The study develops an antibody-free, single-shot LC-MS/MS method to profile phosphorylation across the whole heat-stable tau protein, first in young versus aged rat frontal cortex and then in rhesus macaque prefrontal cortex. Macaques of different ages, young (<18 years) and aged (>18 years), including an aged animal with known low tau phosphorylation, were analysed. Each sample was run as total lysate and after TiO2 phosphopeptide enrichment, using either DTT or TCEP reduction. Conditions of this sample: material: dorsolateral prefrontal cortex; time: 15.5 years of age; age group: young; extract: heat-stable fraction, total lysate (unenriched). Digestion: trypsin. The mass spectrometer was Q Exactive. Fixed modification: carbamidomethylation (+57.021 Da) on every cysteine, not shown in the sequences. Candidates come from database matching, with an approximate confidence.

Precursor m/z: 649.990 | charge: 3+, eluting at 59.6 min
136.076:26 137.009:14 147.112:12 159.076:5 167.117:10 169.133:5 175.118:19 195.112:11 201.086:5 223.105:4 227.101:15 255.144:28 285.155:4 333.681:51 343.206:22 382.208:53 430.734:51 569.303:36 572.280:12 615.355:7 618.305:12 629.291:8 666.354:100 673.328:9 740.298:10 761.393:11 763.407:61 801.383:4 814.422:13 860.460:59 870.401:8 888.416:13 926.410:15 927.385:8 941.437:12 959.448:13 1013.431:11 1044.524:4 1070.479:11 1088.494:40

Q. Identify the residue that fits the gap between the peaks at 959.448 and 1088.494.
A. A gap of 129.046 fits glutamate (E), residue mass 129.043.

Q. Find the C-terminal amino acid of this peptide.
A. R, that is, arginine.

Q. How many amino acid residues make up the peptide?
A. 18 residues in total.

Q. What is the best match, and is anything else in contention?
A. YSALHTQSAEPPPPEPAR
Reliability: confident

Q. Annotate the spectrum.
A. 136.076 is immonium Y | 159.076 is int SA | 167.117 is int PP-CO | 175.118 is y1 | 195.112 is int PP | 201.086 is int AE | 223.105 is a2 | 227.101 is int EP | 285.155 is y5^2 | 333.681 is y6^2 | 343.206 is y3 | 382.208 is y7^2 | 430.734 is y8^2 | 569.303 is y5 | 572.280 is b5 | 666.354 is y6 | 673.328 is b6 | 763.407 is y7 | 801.383 is b7 | 860.460 is y8 | 870.401 is b8-H2O | 888.416 is b8 | 941.437 is b9-H2O | 959.448 is b9 | 1070.479 is b10-H2O | 1088.494 is b10